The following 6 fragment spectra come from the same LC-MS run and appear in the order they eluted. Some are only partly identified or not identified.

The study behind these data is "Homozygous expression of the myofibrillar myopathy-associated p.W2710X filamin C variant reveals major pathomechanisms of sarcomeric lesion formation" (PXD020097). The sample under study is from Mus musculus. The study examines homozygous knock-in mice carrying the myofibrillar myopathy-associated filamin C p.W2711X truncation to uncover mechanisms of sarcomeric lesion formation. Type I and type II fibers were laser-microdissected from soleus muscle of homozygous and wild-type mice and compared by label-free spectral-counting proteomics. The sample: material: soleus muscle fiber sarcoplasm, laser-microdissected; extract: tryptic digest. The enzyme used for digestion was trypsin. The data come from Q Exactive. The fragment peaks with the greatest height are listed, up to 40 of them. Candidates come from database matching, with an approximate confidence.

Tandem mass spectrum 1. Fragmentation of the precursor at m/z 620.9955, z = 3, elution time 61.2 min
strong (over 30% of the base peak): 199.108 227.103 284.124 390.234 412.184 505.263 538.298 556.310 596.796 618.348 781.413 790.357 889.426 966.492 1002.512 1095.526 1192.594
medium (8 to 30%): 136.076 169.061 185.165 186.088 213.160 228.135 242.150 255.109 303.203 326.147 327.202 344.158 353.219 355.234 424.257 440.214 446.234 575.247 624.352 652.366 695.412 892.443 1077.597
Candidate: VLNASAIPEGQYIDSK[Formyl]K, probability 85%
Explained intensity: 74%; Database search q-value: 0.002; Source protein: Myosin-2 (Myh2, G3UW82); Protein positions: 731-747; Taxon: Mus musculus
Labelled peaks: [(136.076, "imm(Y)"), (185.165, "a2"), (186.088, "int NA"), (199.108, "int PE-CO"), (213.160, "b2"), (227.103, "int PE"), (228.135, "int LN"), (284.124, "int PEG"), (303.203, "y2"), (327.202, "b3"), (344.158, "int NASA"), (390.234, "y3"), (412.184, "int PEGQ"), (446.234, "y7-H2O(2+)"), (505.263, "y4"), (538.298, "b6-H2O"), (556.310, "b6"), (575.247, "int PEGQY"), (596.796, "y10(2+)"), (618.348, "y5"), (652.366, "b7-NH3"), (781.413, "y6"), (892.443, "y7-NH3"), (966.492, "y8"), (1095.526, "y9"), (1192.594, "y10")]

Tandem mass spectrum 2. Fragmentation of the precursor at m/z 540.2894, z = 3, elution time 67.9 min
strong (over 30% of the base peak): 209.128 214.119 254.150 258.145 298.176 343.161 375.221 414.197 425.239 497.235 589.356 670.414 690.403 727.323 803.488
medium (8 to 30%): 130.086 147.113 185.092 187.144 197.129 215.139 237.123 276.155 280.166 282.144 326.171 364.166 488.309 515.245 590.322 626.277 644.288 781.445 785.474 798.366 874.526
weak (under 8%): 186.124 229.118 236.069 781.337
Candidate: [Carbamidomethyl]-VGEATETALTTLVEK, probability 75%
Labelled peaks: [(130.086, "y1-NH3"), (147.113, "y1"), (186.124, "a2"), (187.144, "int LT-CO"), (197.129, "int LT-H2O"), (214.119, "b2"), (215.139, "int LT"), (229.118, "int VE"), (258.145, "y2-H2O"), (276.155, "y2"), (343.161, "b3"), (375.221, "y3"), (414.197, "b4"), (488.309, "y4"), (497.235, "b5-H2O"), (515.245, "b5"), (589.356, "y5"), (626.277, "b6-H2O"), (644.288, "b6"), (690.403, "y6"), (727.323, "b7-H2O"), (785.474, "y7-H2O"), (798.366, "b8-H2O"), (803.488, "y7"), (874.526, "y8")]

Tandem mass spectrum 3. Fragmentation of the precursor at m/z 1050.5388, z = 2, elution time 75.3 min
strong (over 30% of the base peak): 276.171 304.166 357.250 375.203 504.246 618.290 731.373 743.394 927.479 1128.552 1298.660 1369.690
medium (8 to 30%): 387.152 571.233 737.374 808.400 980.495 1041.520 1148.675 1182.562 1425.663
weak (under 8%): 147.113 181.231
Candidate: [Carbamidomethyl]-VFAENLAGLSNPSPSSDPIK, probability 75%
Labelled peaks: [(147.113, "y1"), (276.171, "a2"), (304.166, "b2"), (357.250, "y3"), (375.203, "b3"), (387.152, "int PSSD"), (504.246, "b4"), (571.233, "int PSPSSD"), (618.290, "b5"), (731.373, "b6"), (743.394, "y7"), (927.479, "y9"), (1041.520, "y10"), (1128.552, "y11"), (1298.660, "y13"), (1369.690, "y14")]

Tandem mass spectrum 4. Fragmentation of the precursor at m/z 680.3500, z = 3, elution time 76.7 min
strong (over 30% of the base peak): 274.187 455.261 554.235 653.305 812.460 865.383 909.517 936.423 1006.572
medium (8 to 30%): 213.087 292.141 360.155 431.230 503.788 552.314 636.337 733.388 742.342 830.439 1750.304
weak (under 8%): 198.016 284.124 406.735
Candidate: [Carbamidomethyl]-HPFDVPDAPPPPNIVDVR, probability 60%; else H[Carbamidomethyl]PFDVPDAPPPPNIVDVR, probability 15%
The peaks do not settle the modification site.
Labelled peaks, taking the likeliest candidate: [(213.087, "int PD"), (274.187, "y2"), (284.124, "int PDA"), (292.141, "b2"), (360.155, "int PFD"), (406.735, "y7(2+)"), (455.261, "y8(2+)"), (503.788, "y9(2+)"), (552.314, "y10(2+)"), (554.235, "b4"), (636.337, "y12-H2O(2+)"), (653.305, "b5"), (812.460, "y7"), (865.383, "b7"), (909.517, "y8"), (936.423, "b8"), (1006.572, "y9")]

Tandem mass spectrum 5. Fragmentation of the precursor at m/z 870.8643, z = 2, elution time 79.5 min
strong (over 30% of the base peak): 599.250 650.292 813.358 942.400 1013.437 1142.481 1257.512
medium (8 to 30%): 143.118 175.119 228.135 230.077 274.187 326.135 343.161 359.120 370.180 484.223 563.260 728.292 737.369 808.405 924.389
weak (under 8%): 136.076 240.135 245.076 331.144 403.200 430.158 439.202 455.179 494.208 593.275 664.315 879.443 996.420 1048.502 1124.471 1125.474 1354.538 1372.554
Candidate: C[Carbamidomethyl]LLN[Ammonia-loss]DEAEYSC[Carbamidomethyl]EVR, probability 60%
Labelled peaks: [(136.076, "imm(Y)"), (175.119, "y1"), (245.076, "int DE"), (274.187, "y2"), (326.135, "int LN[Ammonia-loss]D"), (455.179, "int LN[Ammonia-loss]DE"), (484.223, "b4"), (563.260, "y4"), (599.250, "b5"), (650.292, "y5"), (728.292, "b6"), (813.358, "y6"), (924.389, "y7-H2O"), (942.400, "y7"), (1013.437, "y8"), (1124.471, "y9-H2O"), (1125.474, "y9-H2O 13C"), (1142.481, "y9"), (1257.512, "y10")]

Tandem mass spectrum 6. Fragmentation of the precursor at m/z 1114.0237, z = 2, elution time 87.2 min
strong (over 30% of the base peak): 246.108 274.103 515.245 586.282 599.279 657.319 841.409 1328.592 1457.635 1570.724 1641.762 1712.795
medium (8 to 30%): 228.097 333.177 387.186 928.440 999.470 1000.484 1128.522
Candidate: [Carbamidomethyl]-SELQAALEEAEASLEHEEGK, probability 65%; else SE[Carbamidomethyl]LQAALEEAEASLEHEEGK, probability 10%
The peaks do not settle the modification site.
Labelled peaks, taking the likeliest candidate: [(246.108, "a2"), (274.103, "b2"), (333.177, "y3"), (387.186, "b3"), (515.245, "b4"), (586.282, "b5"), (599.279, "y5"), (657.319, "b6"), (841.409, "y7"), (928.440, "y8"), (999.470, "y9"), (1128.522, "y10"), (1328.592, "y12"), (1457.635, "y13"), (1570.724, "y14"), (1641.762, "y15"), (1712.795, "y16")]